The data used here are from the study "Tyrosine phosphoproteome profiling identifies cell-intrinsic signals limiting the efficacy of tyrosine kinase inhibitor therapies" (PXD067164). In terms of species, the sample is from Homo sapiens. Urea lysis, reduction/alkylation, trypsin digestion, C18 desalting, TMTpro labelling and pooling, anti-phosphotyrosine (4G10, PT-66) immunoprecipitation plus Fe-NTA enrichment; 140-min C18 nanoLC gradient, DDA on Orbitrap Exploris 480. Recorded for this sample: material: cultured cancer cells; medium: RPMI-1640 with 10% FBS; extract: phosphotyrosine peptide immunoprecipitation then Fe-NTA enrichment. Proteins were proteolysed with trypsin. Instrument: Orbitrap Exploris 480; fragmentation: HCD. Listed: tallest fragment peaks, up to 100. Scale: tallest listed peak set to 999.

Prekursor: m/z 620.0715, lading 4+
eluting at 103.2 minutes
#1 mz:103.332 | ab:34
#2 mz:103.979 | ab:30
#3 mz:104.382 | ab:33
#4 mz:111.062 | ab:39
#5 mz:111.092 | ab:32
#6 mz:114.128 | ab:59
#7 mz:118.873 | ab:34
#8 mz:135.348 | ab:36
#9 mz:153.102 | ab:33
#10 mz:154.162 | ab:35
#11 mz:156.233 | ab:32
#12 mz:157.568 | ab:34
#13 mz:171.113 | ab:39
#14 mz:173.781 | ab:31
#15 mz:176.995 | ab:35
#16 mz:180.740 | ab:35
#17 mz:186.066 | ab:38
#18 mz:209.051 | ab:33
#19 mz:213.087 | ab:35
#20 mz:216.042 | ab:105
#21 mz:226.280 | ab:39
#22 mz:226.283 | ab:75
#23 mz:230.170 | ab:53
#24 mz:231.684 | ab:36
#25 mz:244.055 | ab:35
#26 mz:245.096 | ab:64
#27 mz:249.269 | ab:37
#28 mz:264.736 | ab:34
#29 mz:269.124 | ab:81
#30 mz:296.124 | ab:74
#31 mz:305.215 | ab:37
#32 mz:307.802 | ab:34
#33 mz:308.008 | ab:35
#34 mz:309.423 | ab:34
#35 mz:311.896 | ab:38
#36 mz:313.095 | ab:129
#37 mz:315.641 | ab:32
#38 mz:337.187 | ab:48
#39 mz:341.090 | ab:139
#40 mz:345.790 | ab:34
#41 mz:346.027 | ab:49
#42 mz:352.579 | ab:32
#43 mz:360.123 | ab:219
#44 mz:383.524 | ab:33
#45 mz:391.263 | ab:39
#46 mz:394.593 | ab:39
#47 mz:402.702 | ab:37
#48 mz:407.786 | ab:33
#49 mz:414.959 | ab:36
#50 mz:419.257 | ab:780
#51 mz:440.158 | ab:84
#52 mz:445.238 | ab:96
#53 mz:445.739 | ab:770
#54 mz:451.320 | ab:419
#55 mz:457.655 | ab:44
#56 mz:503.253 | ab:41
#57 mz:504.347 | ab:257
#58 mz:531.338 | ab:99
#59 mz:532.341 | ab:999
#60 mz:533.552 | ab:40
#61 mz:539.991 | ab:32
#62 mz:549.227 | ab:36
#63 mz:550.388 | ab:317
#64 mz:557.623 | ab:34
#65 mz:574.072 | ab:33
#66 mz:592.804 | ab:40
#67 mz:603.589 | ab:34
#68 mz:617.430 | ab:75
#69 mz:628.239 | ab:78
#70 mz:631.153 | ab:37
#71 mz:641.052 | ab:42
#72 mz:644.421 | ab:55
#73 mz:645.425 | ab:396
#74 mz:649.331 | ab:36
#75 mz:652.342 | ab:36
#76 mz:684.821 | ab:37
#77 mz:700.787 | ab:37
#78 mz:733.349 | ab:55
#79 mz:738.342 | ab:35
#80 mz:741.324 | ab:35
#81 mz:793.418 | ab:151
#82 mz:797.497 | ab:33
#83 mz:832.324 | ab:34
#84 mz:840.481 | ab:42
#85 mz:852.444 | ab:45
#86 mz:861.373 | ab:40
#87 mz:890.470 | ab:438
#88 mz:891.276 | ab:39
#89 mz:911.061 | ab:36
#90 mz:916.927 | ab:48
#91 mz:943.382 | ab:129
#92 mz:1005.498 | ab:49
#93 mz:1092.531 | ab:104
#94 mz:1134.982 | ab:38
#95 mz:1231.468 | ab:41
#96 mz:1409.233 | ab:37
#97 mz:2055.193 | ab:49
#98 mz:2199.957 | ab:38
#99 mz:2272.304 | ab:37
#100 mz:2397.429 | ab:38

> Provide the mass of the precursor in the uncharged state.
2476.257 Da = 4 × (m/z − 1.00728).

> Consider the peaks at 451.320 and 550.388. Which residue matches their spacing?
Taking the difference yields 99.068, in agreement with valine (V), residue mass 99.068.

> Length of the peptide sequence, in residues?
Length: 16 residues.

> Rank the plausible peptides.
[TMTpro]-NLIPM[Oxidation]DPNGLSDPY[Phospho]VK[TMTpro] (confidence 0.99)

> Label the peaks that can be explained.
451.32 = y1, 550.39 = y2, 793.42 = y3, 890.47 = y4, 445.74 = y4++, 1005.50 = y5, 503.25 = y5++, 1092.53 = y6, 916.93 = y13++, 419.26 = b1, 532.34 = b2, 645.43 = b3, 391.26 = a1, 504.35 = a2, 617.43 = a3, 171.11 = internal-GL, 213.09 = internal-DP, 245.10 = internal-PM[Oxidation], 269.12 = internal-PNG, 313.10 = internal-PY[Phospho]-CO, 341.09 = internal-PY[Phospho], 360.12 = internal-PM[Oxidation]D, 440.16 = internal-PY[Phospho]V, 628.24 = internal-PM[Oxidation]DPNG, 216.04 = immonium Y(ph), 305.22 = intact tag

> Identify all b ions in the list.
b1, b2 and b3.